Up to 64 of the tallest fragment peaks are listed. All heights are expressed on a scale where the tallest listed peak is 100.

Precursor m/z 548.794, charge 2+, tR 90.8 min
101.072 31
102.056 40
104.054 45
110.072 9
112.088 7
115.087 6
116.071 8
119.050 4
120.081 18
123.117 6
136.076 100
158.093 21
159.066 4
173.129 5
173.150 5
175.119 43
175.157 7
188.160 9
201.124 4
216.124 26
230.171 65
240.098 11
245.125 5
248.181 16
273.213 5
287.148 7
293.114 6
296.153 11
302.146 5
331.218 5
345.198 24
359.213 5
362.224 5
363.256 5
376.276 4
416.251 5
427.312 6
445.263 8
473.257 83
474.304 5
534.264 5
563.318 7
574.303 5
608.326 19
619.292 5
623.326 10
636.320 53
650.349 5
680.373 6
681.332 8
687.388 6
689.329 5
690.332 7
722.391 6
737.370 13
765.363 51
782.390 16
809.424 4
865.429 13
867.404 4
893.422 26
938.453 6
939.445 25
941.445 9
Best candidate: (tmt)-WFSQGSR (0.40)
Explained peaks: y1 175.119, y5 534.264, y6 681.332, b1 416.251, b2 563.318, b3 650.349, y1-NH3 158.093, y2-NH3 245.125, y3-NH3 302.146, imm(Q) 101.072, imm(R-NH3) 112.088, imm(F) 120.081, cleaved tag 230.171

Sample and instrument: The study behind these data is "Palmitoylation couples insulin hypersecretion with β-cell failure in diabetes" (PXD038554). The analysed material came from Mus musculus. Sample conditions: material: pancreatic islets; extract: acyl-RAC palmitoylated protein enrichment. Protease: trypsin. Run on Q Exactive HF.